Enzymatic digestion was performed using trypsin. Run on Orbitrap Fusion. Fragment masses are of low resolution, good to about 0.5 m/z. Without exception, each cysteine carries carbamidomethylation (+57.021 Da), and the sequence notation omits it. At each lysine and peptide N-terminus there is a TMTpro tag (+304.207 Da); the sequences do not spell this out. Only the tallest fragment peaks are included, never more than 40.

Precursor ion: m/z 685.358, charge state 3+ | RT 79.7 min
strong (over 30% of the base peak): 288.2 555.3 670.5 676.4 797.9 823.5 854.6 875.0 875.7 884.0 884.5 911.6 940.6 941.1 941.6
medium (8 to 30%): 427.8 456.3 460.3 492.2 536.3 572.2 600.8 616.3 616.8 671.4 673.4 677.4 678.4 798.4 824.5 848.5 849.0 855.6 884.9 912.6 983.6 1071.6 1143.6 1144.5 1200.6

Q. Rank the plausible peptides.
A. SQGVFCCGPSPLTAIR (secure, 99%)

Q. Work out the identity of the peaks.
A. 288.2: y2; 427.8: y8^2; 456.3: y9^2; 460.3: y4; 536.3: y10^2; 600.8: b8^2; 616.3: y11^2; 670.5: y6; 671.4: y6 iso1; 676.4: b4; 677.4: b4 iso1; 797.9: b12^2; 823.5: b5; 824.5: b5 iso1; 848.5: b13^2; 854.6: y8; 855.6: y8 iso1; 875.0: b14-H2O^2; 884.0: b14^2; 911.6: y9; 912.6: y9 iso1; 940.6: b15^2; 983.6: b6; 1071.6: y10; 1143.6: b7; 1144.5: b7 iso1; 1200.6: b8

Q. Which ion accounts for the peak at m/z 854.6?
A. Peak m/z 854.6 -> y8: the last 8 residues (PSPLTAIR), charge 1+.

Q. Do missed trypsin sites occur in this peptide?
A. No missed sites.